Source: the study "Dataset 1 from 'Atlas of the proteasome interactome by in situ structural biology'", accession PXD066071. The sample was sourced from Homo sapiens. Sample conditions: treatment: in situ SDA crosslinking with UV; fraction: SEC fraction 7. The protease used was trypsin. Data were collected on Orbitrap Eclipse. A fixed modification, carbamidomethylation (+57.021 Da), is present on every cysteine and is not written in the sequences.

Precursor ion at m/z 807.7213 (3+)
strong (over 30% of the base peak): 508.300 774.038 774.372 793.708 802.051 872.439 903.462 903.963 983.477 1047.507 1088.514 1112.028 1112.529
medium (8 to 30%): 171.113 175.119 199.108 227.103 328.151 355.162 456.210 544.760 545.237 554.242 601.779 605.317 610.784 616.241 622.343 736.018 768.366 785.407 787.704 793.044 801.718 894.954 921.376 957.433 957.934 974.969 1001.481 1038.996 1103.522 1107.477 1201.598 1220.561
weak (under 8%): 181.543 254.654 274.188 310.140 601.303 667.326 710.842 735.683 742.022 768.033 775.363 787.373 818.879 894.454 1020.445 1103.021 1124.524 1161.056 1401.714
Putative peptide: unidentified
Measured neutral mass: 2420.142 Da